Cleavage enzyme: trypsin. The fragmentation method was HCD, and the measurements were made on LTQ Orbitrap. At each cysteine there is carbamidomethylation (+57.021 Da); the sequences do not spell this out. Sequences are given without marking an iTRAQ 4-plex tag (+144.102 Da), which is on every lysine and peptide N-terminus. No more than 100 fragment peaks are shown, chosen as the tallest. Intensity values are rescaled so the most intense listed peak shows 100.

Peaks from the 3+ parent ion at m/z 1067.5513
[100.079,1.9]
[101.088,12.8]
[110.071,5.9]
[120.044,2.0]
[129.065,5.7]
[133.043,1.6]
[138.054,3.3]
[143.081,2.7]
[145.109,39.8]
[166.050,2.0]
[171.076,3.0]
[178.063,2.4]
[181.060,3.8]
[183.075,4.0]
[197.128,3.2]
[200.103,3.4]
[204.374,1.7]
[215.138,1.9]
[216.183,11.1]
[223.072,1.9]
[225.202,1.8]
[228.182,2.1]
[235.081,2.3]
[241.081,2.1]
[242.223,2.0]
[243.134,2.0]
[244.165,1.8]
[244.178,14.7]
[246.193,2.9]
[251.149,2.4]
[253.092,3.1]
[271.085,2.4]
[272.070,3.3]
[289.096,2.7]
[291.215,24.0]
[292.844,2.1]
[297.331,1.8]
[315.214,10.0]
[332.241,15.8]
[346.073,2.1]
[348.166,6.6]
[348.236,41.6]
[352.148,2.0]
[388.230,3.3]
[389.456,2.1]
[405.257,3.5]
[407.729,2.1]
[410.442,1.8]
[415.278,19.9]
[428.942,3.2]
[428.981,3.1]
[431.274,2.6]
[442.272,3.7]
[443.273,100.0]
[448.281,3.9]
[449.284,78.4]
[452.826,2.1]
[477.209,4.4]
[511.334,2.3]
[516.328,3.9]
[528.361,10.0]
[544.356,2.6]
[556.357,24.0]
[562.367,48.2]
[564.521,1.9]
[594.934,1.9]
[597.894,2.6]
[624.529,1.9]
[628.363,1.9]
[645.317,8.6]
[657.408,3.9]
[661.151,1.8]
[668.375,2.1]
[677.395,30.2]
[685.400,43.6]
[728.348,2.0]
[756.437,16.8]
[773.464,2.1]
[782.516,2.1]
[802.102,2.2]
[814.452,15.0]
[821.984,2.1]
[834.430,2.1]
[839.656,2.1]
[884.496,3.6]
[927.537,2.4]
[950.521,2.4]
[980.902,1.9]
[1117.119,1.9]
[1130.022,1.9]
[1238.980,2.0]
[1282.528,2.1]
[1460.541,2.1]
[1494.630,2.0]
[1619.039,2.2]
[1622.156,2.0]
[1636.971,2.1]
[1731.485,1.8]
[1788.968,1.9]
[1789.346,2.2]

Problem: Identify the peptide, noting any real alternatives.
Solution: {"VAQLEAQCQEPCKDTVQIHDITGK": 0.99}

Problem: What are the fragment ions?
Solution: 110.071 is immonium H, 133.043 is immonium C(cam), 145.109 is tag ion, 197.128 is int. IT-H2O, 200.103 is int. AQ, 215.138 is int. IT, 216.183 is a1, 243.134 is int. LE, 244.178 is b1, 251.149 is int. IH, 253.092 is int. HD, 289.096 is int. QC, 291.215 is y1, 315.214 is b2, 348.236 is y2, 388.230 is int. KD, 407.729 is y6²⁺, 415.278 is a3, 431.274 is y3-H2O, 443.273 is b3, 449.284 is y3, 528.361 is a4, 544.356 is y4-H2O, 556.357 is b4, 562.367 is y4, 628.363 is y10²⁺, 645.317 is int. PCKD, 657.408 is a5, 668.375 is b5-NH3, 677.395 is y5, 685.400 is b5, 756.437 is b6, 814.452 is y6, 884.496 is b7, 927.537 is y7, 950.521 is y14²⁺

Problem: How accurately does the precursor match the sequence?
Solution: By calculation the m/z is 1067.5516, which means an error of -0.3 ppm.

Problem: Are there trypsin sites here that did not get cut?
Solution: Number missed: 1, directly after K13.

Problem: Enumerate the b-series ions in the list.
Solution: b1, b2, b3, b4, b5, b6 and b7.